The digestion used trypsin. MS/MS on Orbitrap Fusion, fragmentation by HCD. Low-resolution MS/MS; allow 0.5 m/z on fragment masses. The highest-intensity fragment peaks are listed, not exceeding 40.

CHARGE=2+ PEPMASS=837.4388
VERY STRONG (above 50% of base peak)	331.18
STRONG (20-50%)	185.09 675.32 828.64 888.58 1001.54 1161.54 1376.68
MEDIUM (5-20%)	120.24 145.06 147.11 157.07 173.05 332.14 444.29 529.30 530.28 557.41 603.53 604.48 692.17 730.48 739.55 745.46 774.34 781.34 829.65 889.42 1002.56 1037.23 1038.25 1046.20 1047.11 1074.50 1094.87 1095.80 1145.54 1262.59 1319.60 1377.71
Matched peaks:
y1	147.11
y3	331.18
y4	444.29
y6	675.32
y7	774.34
y8	888.58
y9	1001.54
y10	1161.54
y11	1262.59
y12	1319.60
y13	1376.68
y14^2+	745.46
y15^2+	781.34
b2	185.09
a2	157.07
parent-18^2+	828.64
y8 M+1	889.42
y9 M+1	1002.56
y13 M+1	1377.71
Assignment: LALGGTC(+57.02)LNVGC(+71.04)IPSK, 70%